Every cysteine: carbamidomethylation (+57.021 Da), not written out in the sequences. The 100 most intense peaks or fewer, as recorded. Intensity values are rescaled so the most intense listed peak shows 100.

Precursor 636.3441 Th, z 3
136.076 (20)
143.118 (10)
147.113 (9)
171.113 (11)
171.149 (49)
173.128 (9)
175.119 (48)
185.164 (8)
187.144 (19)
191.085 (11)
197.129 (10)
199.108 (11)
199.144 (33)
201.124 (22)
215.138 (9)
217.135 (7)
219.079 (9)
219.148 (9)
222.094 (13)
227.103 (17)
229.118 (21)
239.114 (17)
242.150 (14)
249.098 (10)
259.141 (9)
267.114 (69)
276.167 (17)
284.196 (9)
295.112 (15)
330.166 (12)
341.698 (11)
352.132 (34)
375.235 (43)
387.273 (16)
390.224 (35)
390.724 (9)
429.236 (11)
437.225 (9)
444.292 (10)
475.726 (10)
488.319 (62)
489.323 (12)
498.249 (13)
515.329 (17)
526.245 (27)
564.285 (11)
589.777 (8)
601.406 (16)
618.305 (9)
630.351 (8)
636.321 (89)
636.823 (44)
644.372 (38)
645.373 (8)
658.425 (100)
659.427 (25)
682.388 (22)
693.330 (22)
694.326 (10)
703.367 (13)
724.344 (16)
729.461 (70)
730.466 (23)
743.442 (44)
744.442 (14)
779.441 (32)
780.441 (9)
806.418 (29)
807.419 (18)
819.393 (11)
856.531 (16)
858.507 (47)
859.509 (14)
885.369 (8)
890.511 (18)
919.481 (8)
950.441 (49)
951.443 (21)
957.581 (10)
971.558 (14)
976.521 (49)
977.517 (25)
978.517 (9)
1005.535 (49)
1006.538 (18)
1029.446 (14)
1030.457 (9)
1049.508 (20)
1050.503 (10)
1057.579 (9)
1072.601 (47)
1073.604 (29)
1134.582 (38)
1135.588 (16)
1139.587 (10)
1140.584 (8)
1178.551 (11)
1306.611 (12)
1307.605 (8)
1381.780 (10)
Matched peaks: 175.119 is y1; 276.167 is y2; 375.235 is y3; 488.319 is y4; 601.406 is y5; 658.425 is y6; 729.461 is y7; 858.507 is y8; 957.581 is y9; 1381.780 is y13; 219.079 is b2; 526.245 is b5; 724.344 is b7; 950.441 is b9; 475.726 is b9²⁺; 1049.508 is b10; 1178.551 is b11; 589.777 is b11²⁺; 1306.611 is b13; 259.141 is y2-NH3; 682.388 is y13-H2O²⁺; 191.085 is a2; 498.249 is a5; 242.150 is internal AGL; 284.196 is internal GLL; 489.323 is y4 isotope; 659.427 is y6 isotope; 730.466 is y7 isotope; 859.509 is y8 isotope; 951.443 is b9 isotope; 1050.503 is b10 isotope; 1307.605 is b13 isotope
Best match: MSLGHPTPEVEAGLLVTR
Probability correct: 0.90
Mods: none; Elemental formula: C83H139N23O26S; Monoisotopic mass: 1905.9982 Da; Share of listed intensity explained: 36%; Bonds covered: 12 of 17; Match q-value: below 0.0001; Protein's organism: Myxococcus xanthus; Residues the ladder does not order: M1-S2, L3-H5, P6-T7, P8-E9

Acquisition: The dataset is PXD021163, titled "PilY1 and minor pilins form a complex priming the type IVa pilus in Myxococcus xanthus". The sample is from Myxococcus xanthus DK 1622. Sample details: strain: DK1622 derivative. Protease used: trypsin. What were the spectra measured on? Q Exactive.